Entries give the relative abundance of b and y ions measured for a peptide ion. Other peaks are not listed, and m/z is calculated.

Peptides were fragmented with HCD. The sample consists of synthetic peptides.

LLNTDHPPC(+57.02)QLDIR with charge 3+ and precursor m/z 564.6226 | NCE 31
ion at 288.2030, 1.00 = y2
ion at 733.3463, 0.99 = y12++
ion at 998.5088, 0.80 = y8
ion at 499.7580, 0.46 = y8++
ion at 789.8883, 0.32 = y13++
ion at 227.1754, 0.23 = b2
ion at 568.2875, 0.19 = y9++
ion at 901.4560, 0.19 = y7
ion at 676.3248, 0.15 = y11++
ion at 175.1190, 0.07 = y1
ion at 625.8010, 0.06 = y10++
ion at 403.2299, 0.04 = y3
ion at 451.2317, 0.03 = y7++
ion at 516.3140, 0.03 = y4
ion at 644.3726, 0.03 = y5
ion at 1135.5677, 0.03 = y9
ion at 341.2183, 0.02 = b3
ion at 694.3519, 0.02 = b6
ion at 804.4033, 0.02 = y6

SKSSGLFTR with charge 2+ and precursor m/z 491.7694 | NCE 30
ion at 767.4046, 1.00 = y7
ion at 216.1343, 0.28 = b2
ion at 680.3726, 0.23 = y6
ion at 593.3406, 0.14 = y5
ion at 448.2534, 0.11 = y8++
ion at 303.1663, 0.05 = b3
ion at 175.1190, 0.04 = y1
ion at 423.2350, 0.04 = y3
ion at 536.3191, 0.02 = y4
ion at 276.1666, 0.01 = y2
ion at 390.1983, 0.01 = b4

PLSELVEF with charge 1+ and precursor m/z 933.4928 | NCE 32
ion at 427.2187, 1.00 = b4
ion at 540.3028, 0.90 = b5
ion at 298.1761, 0.34 = b3
ion at 211.1441, 0.31 = b2
ion at 639.3712, 0.28 = b6
ion at 768.4138, 0.10 = b7
ion at 295.1288, 0.02 = y2
ion at 394.1973, 0.02 = y3

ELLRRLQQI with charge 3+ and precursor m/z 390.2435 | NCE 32
ion at 455.2851, 1.00 = b7++
ion at 463.7983, 0.56 = y7++
ion at 519.3143, 0.34 = b8++
ion at 132.1019, 0.31 = y1
ion at 243.1339, 0.19 = b2
ion at 391.2558, 0.19 = b6++
ion at 334.7137, 0.09 = b5++
ion at 407.2563, 0.09 = y6++
ion at 512.3191, 0.09 = b4

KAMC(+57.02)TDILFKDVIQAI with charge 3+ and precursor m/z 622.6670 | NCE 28
ion at 711.8596, 1.00 = b12++
ion at 203.1390, 0.90 = y2
ion at 768.4017, 0.88 = b13++
ion at 132.1019, 0.83 = y1
ion at 820.3692, 0.53 = b7
ion at 832.4310, 0.47 = b14++
ion at 933.4532, 0.38 = b8
ion at 662.3254, 0.36 = b11++
ion at 1080.5216, 0.36 = b9
ion at 707.2851, 0.30 = b6
ion at 867.9495, 0.30 = b15++
ion at 331.1976, 0.09 = y3
ion at 491.2105, 0.04 = b4
ion at 592.2582, 0.04 = b5
ion at 786.4720, 0.04 = y7
ion at 1208.6166, 0.04 = b10
ion at 200.1394, 0.03 = b2
ion at 410.6882, 0.03 = b7++
ion at 444.2816, 0.03 = y4
ion at 354.1462, 0.02 = b6++
ion at 467.2303, 0.02 = b8++
ion at 604.8120, 0.02 = b10++
ion at 688.3952, 0.02 = y12++
ion at 1046.6245, 0.02 = y9
ion at 1323.6436, 0.02 = b11

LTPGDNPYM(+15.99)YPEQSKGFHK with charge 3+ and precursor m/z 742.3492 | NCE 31
ion at 1057.5425, 1.00 = y9
ion at 1005.9543, 0.40 = y17++
ion at 814.3823, 0.32 = y13++
ion at 529.2749, 0.28 = y9++
ion at 215.1390, 0.23 = b2
ion at 147.1128, 0.15 = y1
ion at 957.4280, 0.13 = y16++
ion at 960.4897, 0.13 = y8
ion at 1220.6058, 0.12 = y10
ion at 871.4037, 0.10 = y14++
ion at 610.8066, 0.09 = y10++
ion at 703.3886, 0.09 = y6
ion at 284.1717, 0.08 = y2
ion at 488.2616, 0.08 = y4
ion at 684.3243, 0.06 = y11++
ion at 928.9172, 0.06 = y15++
ion at 616.3566, 0.05 = y5
ion at 765.8559, 0.04 = y12++
ion at 831.4471, 0.04 = y7

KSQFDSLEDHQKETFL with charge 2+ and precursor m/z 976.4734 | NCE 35
ion at 1050.4739, 1.00 = b9
ion at 637.3555, 0.95 = y5
ion at 606.2882, 0.90 = b5
ion at 1187.5327, 0.76 = b10
ion at 658.2993, 0.71 = b11++
ion at 902.4730, 0.67 = y7
ion at 910.9261, 0.64 = b15++
ion at 722.3468, 0.62 = b12++
ion at 837.3919, 0.57 = b14++
ion at 344.1928, 0.55 = b3
ion at 279.1703, 0.52 = y2
ion at 216.1343, 0.50 = b2
ion at 1315.5913, 0.50 = b11
ion at 786.8681, 0.43 = b13++
ion at 935.4469, 0.40 = b8
ion at 594.2700, 0.33 = b10++
ion at 491.2613, 0.31 = b4
ion at 693.3203, 0.26 = b6
ion at 765.4141, 0.24 = y6
ion at 806.4043, 0.24 = b7
ion at 1017.5000, 0.21 = y8
ion at 509.2606, 0.19 = y4
ion at 1146.5426, 0.19 = y9